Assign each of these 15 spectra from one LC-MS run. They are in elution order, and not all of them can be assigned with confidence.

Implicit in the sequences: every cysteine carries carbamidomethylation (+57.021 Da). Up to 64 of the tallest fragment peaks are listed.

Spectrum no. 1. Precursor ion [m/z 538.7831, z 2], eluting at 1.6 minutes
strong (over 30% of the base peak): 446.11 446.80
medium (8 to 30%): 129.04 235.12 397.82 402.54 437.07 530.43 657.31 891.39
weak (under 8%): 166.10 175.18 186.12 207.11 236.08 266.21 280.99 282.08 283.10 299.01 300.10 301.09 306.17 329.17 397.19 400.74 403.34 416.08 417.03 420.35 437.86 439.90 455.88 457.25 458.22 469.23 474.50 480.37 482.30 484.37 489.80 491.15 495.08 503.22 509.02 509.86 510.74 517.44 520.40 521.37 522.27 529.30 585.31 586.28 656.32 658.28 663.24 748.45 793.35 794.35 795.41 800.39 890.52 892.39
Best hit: GKPHAQ(deam)QPGR
Certainty: 60%
Competing matches: GKPHAQQ(deam)PGR 40%
The doubt is over which residue is modified.
From protein: Metabotropic glycine receptor (GPR158, Q5T848)
Fragment matches under the best match: y1 (175.18), y3 (329.17), y4 (457.25), y5 (586.28), y6 (657.31), y7 (794.35), y7++ (397.82), y8 (891.39), y8++ (446.11), b2 (186.12), b3 (283.10), b4 (420.35), b7 (748.45), b3-NH3 (266.21), y6 iso1 (658.28), y7 iso1 (795.41), y8 iso1 (892.39)

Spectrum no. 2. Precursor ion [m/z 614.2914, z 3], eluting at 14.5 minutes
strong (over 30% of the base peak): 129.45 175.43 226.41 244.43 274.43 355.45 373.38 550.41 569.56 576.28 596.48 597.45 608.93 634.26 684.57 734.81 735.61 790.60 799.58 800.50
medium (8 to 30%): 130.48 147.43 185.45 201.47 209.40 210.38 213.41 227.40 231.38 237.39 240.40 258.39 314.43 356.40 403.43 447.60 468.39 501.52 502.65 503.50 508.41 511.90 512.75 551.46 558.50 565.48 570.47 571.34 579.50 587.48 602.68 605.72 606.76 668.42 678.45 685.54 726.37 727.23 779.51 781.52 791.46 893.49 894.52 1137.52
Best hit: DKETTEN(deam)ENTKFEVR
Certainty: 55%
Competing matches: DKETTENEN(deam)TKFEVR 45%
The doubt is over which residue is modified.
From protein: Secretogranin-1 (CHGB, P05060)
Fragment matches under the best match: y1 (175.43), y2 (274.43), y3 (403.43), y4 (550.41), y5 (678.45), y6 (779.51), y7 (893.49), y7++ (447.60), y8++ (511.90), y9++ (569.56), y10++ (634.26), y11++ (684.57), y12++ (734.81), y13++ (799.58), y14+++ (576.28), b2 (244.43), b3 (373.38), b2-H2O (226.41), b5-NH3 (558.50), y4 iso1 (551.46)

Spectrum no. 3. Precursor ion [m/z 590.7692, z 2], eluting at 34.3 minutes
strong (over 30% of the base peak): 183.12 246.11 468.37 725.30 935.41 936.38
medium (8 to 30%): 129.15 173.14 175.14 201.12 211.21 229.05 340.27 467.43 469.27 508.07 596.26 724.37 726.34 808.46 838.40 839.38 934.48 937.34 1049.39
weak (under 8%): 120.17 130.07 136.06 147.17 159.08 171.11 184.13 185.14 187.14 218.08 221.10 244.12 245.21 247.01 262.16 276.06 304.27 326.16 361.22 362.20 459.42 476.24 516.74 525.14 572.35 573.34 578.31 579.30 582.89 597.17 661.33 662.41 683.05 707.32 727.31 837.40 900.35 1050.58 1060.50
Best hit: MNPLEQ(deam)YER
Certainty: 99%
Share of listed intensity explained: 58%
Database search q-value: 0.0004
From protein: Amyloid beta precursor like protein 1 (APLP1, P51693)
Order not shown by the fragments: Q6-Y7
Fragment matches: y1 (175.14), y2 (304.27), y4 (596.26), y5 (725.30), y6 (838.40), y7 (935.41), y7++ (468.37), y8 (1049.39), b2 (246.11), y4-H2O (578.31), y4-NH3 (579.30), y5-H2O (707.32), b2-NH3 (229.05), b3-NH3 (326.16), a2 (218.08), immonium Y (136.06), y4 iso1 (597.17), y5 iso1 (726.34), y6 iso1 (839.38), y7 iso1 (936.38), y8 iso1 (1050.58)

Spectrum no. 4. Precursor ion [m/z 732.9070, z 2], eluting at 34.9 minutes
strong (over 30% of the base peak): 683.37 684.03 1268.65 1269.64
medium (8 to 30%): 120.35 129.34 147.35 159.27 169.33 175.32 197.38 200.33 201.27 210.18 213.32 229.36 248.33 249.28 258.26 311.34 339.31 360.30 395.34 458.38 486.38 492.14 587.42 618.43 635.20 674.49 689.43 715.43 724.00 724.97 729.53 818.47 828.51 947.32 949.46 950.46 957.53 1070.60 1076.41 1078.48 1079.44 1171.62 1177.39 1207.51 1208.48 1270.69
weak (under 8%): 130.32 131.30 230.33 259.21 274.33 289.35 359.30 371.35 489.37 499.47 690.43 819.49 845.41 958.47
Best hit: VPPTLEVTQ(deam)QPVR
Certainty: 90%
Competing matches: VPPTLEVTQQ(deam)PVR 10%
The doubt is over which residue is modified.
Share of listed intensity explained: 40%
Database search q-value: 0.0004
Order not shown by the fragments: T8-Q9
Fragment matches under the best match: y1 (175.32), y2 (274.33), y3 (371.35), y4 (499.47), y6 (729.53), y7 (828.51), y8 (957.53), y9 (1070.60), y10 (1171.62), y11 (1268.65), y11++ (635.20), y12++ (683.37), b2 (197.38), b4 (395.34), b9-NH3 (949.46), a2 (169.33), precursor-H2O++ (724.00), b9-NH3 iso1 (950.46), y8 iso1 (958.47), y11 iso1 (1269.64)

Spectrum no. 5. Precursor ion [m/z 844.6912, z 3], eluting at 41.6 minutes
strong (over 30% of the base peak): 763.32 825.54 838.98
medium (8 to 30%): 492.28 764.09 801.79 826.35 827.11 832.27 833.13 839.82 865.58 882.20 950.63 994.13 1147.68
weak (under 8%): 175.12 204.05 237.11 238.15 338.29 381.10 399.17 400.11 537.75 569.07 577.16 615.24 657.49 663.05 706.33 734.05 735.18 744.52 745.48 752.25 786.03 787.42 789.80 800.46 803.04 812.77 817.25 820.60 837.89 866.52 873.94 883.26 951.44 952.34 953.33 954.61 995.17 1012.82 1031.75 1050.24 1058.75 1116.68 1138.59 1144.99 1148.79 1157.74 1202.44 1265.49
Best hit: EN(deam)GDESHLPERDSLSEEDWMR
Certainty: 90%
Share of listed intensity explained: 55%
From protein: Secretogranin-2 (SCG2, P13521)
Order not shown by the fragments: G3-D4, P9-R11, D12-L14, E16-D18, W19-M20
Fragment matches: y1 (175.12), y3 (492.28), y6 (865.58), y7 (952.34), y13++ (825.54), y14++ (882.20), y15++ (950.63), y16++ (994.13), y17++ (1058.75), y19+++ (763.32), y20+++ (801.79), b11 (1265.49), b4-H2O (399.17), b6-H2O (615.24), b7-H2O (752.25), precursor-H2O+++ (838.98), y6 iso1 (866.52), y7 iso1 (953.33)

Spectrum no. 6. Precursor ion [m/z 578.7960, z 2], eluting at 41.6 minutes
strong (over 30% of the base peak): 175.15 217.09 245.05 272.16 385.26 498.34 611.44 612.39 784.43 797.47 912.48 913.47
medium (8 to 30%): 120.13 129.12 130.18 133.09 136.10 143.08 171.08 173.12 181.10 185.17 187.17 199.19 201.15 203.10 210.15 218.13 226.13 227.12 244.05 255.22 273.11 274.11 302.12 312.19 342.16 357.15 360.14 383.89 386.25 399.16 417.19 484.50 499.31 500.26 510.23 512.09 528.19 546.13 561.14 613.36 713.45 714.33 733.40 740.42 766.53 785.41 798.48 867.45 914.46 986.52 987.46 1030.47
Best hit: DQ(deam)DGEILLPR
Certainty: 90%
Share of listed intensity explained: 55%
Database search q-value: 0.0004
From protein: Dickkopf-related protein 3 (DKK3, Q9UBP4)
Order not shown by the fragments: D1-Q2
Fragment matches: y1 (175.15), y2 (272.16), y3 (385.26), y4 (498.34), y5 (611.44), y6 (740.42), y7 (797.47), y8 (912.48), b2 (245.05), b3 (360.14), b4 (417.19), b5 (546.13), b2-H2O (227.12), b3-H2O (342.16), b5-H2O (528.19), b8-H2O (867.45), a2 (217.09), b4-H2O or y7++ (399.16), y3 iso1 (386.25), y4 iso1 (499.31), y7 iso1 (798.48), y8 iso1 (913.47)

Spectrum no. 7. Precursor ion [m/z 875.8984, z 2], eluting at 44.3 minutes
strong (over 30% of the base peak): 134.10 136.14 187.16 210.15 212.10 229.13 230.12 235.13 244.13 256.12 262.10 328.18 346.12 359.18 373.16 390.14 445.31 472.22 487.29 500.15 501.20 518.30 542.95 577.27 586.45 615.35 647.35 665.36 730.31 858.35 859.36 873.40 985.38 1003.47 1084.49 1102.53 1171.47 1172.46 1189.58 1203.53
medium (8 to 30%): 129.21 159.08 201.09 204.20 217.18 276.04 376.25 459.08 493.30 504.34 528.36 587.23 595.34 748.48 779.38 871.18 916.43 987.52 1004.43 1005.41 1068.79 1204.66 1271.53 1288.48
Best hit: SPHWGSTYSVSVVETD
Certainty: 90%
Share of listed intensity explained: 20%
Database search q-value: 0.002
From protein: Prostaglandin-H2 D-isomerase (PTGDS, P41222)
Order not shown by the fragments: S1-Y8, V13-E14
Fragment matches: y1 (134.10), y2 (235.13), y7 (748.48), b8 (916.43), b9 (1003.47), b10 (1102.53), b11 (1189.58), b11++ (595.34), b12 (1288.48), y2-H2O (217.18), immonium Y (136.14), immonium W (159.08), b9 iso1 (1004.43)

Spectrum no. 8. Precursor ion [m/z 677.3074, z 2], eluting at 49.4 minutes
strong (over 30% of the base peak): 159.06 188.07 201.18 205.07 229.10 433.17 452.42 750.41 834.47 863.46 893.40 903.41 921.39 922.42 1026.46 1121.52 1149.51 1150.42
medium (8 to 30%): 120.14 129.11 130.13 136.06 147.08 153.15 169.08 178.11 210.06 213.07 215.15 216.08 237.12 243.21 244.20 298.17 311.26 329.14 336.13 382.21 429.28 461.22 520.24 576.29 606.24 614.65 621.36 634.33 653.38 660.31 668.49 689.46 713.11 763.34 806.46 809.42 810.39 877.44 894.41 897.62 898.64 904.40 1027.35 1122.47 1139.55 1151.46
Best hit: RMQAFEASPMW
Certainty: 99%
Share of listed intensity explained: 36%
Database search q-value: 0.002
From protein: V-set and transmembrane domain-containing protein 2A (VSTM2A, Q8TAG5)
Order not shown by the fragments: R1-F5
Fragment matches: y1 (205.07), y2 (336.13), y3 (433.17), y4 (520.24), b5 (634.33), b6 (763.34), b6++ (382.21), b7 (834.47), b8 (921.39), b10 (1149.51), b8-H2O (903.41), a1 (129.11), precursor-H2O++ (668.49), immonium F (120.14), immonium W (159.06), b8 iso1 (922.42), b10 iso1 (1150.42)

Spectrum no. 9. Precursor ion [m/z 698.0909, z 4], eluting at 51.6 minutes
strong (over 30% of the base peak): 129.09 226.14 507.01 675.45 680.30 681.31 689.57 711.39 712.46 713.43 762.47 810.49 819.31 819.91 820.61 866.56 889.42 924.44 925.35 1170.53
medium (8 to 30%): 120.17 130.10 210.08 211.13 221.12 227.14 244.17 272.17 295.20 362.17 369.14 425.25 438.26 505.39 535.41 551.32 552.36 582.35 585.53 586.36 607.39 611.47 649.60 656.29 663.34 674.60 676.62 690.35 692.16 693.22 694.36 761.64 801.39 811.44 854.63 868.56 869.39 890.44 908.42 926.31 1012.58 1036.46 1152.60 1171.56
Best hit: CKPVN(deam)TFVHEPLVDVQNVCFQEK picked at isotope +1
Certainty: 70%
Competing matches: CKPVN(deam)TFVHEPLVDVQN(deam)VCFQEK 5%; CKPVN(deam)TFVHEPLVDVQ(deam)NVCFQEK 5%
From protein: Ribonuclease pancreatic (RNASE1, P07998)
Fragment matches under the best match: y4 (551.32), y5 (711.39), y6 (810.49), y7 (924.44), y19++ (1152.60), b10++ (607.39), b11++ (656.29), b12++ (712.46), b14++ (819.31), b15++ (869.39), y1-H2O (129.09), y5-NH3 (694.36), b2-NH3 (272.17), b3-NH3 (369.14), b5-H2O (582.35), immonium F (120.17)

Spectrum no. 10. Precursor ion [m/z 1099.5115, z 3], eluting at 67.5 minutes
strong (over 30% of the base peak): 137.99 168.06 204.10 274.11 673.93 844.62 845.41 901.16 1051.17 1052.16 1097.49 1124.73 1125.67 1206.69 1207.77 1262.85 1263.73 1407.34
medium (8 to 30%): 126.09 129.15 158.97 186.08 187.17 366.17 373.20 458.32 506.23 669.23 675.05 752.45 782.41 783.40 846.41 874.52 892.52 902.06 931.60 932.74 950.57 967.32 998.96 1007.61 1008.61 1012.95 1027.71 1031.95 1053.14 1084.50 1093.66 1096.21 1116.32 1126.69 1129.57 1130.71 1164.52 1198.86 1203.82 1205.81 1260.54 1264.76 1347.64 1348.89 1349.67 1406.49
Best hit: VSQGLN(deam)GDLYFSNVLPEDTREDYICYAR picked at isotope +1
Certainty: 65%
Competing matches: VSQ(deam)GLNGDLYFSNVLPEDTREDYICYAR picked at isotope +1 10%; VSQ(deam)GLN(deam)GDLYFSNVLPEDTREDYICYAR 10%
The extra dalton could be deamidation or an isotope peak.
From protein: Neuronal cell adhesion molecule (NRCAM, Q92823)
Fragment matches under the best match: y10++ (673.93), y14++ (901.16), y15++ (950.57), y16++ (1007.61), y17++ (1051.17), y18++ (1124.73), y20++ (1262.85), y22++ (1348.89), y23++ (1406.49), a2 (158.97), b16-H2O++ or y13++ (844.62)

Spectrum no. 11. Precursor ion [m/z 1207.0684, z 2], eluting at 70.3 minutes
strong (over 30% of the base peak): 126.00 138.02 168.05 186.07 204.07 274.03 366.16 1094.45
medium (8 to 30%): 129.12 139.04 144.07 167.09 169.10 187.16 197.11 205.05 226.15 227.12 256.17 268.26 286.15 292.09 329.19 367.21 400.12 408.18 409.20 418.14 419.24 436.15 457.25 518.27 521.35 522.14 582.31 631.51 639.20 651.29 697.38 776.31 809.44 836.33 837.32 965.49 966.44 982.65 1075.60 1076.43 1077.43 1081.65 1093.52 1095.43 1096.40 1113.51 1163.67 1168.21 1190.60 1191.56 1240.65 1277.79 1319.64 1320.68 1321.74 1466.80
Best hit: VSVLCQENYLIQ(deam)EGEEITCK
Certainty: 15%
Competing matches: VSVLCQ(deam)ENYLIQEGEEITCK 15%; VSVLCQEN(deam)YLIQEGEEITCK 5%
The doubt is over which residue is modified.
Fragment matches under the best match: y3 (408.18), y4 (521.35), y7 (836.33), y8 (965.49), y9 (1094.45), y11 (1320.68), b3 (286.15), b9 (1093.52), b11 (1319.64), y1-H2O (129.12), y9-NH3 (1077.43), y10-NH3 (1190.60), b3-H2O (268.26), b9-H2O (1075.60), b9-NH3 or y9-H2O (1076.43), y9 iso1 (1095.43), y10-NH3 iso1 (1191.56), y11 iso1 (1321.74)

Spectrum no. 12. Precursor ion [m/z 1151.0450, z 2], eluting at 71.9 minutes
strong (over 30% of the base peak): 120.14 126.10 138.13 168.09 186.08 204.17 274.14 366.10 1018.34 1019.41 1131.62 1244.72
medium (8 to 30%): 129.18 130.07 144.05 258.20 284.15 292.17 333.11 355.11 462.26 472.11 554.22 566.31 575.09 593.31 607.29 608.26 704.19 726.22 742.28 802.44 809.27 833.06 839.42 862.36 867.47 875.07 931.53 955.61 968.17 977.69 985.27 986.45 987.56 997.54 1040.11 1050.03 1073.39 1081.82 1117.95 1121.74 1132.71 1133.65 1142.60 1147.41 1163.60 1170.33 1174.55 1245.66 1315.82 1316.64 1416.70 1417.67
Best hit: AGFSEDDYTALISQ(deam)NILEGEK
Certainty: 95%
Share of listed intensity explained: 39%
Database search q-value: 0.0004
From protein: Cadherin-4 (CDH4, P55283)
Order not shown by the fragments: A1-D6, D7-Y8, N15-I16, G19-K21
Fragment matches: y3 (333.11), y4 (462.26), y5 (575.09), y7 (802.44), y8 (931.53), y9 (1018.34), y10 (1131.62), y10++ (566.31), y11 (1244.72), y12 (1315.82), y13 (1416.70), b6 (607.29), b9 (986.45), b11 (1170.33), y1-NH3 (130.07), b7-H2O (704.19), b8-H2O (867.47), b9-H2O (968.17), b2 or y1-H2O (129.18), b3-H2O or y2-H2O (258.20), immonium F (120.14), y9 iso1 (1019.41), y10 iso1 (1132.71), y11 iso1 (1245.66), y13 iso1 (1417.67)

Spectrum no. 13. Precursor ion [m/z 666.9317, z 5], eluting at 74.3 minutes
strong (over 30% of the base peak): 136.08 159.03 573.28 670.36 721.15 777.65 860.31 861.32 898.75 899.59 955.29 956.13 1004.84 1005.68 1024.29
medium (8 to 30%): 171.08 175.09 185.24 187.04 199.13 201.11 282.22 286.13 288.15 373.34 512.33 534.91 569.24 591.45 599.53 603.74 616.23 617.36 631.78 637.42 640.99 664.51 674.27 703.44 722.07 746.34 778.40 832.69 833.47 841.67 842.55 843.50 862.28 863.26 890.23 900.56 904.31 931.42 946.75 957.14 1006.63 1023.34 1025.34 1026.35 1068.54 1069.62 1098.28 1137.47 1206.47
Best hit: RMPCAEDYLSVVLNQ(deam)LCVLHEKTPVSDR
Certainty: 35%
Competing matches: RMPCAEDYLSVVLN(deam)QLCVLHEKTPVSDR 30%
The doubt is over which residue is modified.
Fragment matches under the best match: y1 (175.09), y5 (573.28), y6 (674.27), y8 (931.42), y9 (1068.54), y9++ (534.91), y10++ (591.45), y11++ (640.99), y12++ (721.15), y13++ (777.65), y15++ (898.75), y16++ (955.29), y16+++ (637.42), y17++ (1004.84), y17+++ (670.36), y19++ (1098.28), b2 (288.15), b5 (616.23), b6++ (373.34), b7 (860.31), b8 (1023.34), b8++ (512.33), b10-NH3 (1206.47), immonium Y (136.08)

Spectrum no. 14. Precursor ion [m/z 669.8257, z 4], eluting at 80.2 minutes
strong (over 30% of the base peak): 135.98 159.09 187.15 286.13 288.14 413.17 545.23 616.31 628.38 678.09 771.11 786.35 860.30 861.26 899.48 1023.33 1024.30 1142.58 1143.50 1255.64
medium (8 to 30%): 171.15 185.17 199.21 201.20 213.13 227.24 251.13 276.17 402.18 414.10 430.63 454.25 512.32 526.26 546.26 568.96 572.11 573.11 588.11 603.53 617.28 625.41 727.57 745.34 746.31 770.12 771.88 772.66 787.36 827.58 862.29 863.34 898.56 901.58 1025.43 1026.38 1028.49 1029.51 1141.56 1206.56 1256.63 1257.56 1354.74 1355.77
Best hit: RMPCAEDYLSVVLN(deam)Q(deam)LCVLHEK
Certainty: 50%
Fragment matches: y2 (276.17), y3 (413.17), y4 (526.26), y5 (625.41), y7 (898.56), y9 (1142.58), y10 (1255.64), y10++ (628.38), y11 (1354.74), y11++ (678.09), y12++ (727.57), y13++ (771.11), y14++ (827.58), b2 (288.14), b4 (545.23), b5 (616.31), b6 (745.34), b7 (860.30), b7++ (430.63), b8 (1023.33), b8++ (512.32), b9++ (568.96), b10-NH3 (1206.56), immonium Y (135.98), y3 iso1 (414.10), b4 iso1 (546.26), b5 iso1 (617.28), b6 iso1 (746.31), b8 iso1 (1024.30), y9 iso1 (1143.50), y10 iso1 (1256.63), y11 iso1 (1355.77)

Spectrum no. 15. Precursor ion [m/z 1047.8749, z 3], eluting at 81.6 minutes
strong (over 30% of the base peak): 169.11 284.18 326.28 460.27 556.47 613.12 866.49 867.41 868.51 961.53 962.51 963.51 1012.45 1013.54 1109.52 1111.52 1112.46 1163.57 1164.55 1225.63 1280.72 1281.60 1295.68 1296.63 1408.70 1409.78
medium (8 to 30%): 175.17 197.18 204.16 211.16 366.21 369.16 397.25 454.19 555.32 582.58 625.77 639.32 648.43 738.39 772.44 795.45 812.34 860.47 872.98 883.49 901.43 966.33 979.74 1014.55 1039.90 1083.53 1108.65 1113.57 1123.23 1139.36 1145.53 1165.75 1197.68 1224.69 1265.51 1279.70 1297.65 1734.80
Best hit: SVHPYEVAEVIALPVEQGNFPYLQ(deam)WVR
Certainty: 60%
Competing matches: SVHPYEVAEVIALPVEQ(deam)GNFPYLQWVR 15%; SVHPYEVAEVIALPVEQGN(deam)FPYLQWVR 10%
The doubt is over which residue is modified.
From protein: Protein CutA (CUTA, O60888)
Fragment matches under the best match: y1 (175.17), y3 (460.27), y7 (962.51), y8 (1109.52), y8++ (555.32), y10 (1280.72), y11 (1408.70), y22++ (1279.70), y24++ (1409.78), b4++ (211.16), b7 (812.34), b8 (883.49), b9 (1012.45), b10 (1111.52), b10++ (556.47), b11 (1224.69), b11++ (613.12), b12 (1295.68), b12++ (648.43), b21++ (1139.36), b2-H2O (169.11), a10 (1083.53), y14++ or b16++ (867.41), y7 iso1 (963.51), b9 iso1 (1013.54), b10 iso1 (1112.46), b12 iso1 (1296.63)

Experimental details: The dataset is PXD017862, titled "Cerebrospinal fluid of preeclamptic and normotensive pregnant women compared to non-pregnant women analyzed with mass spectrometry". The biological source of the sample is Homo sapiens. CSF (1 mL) taken before anesthetic administration, centrifuged within one hour, stored at -80 °C; label-free LC-MS/MS on an Orbitrap Fusion Lumos. The peptides result from digestion with trypsin. Run on Orbitrap Fusion Lumos, fragmented with HCD. Fragment tolerance: 0.5 m/z.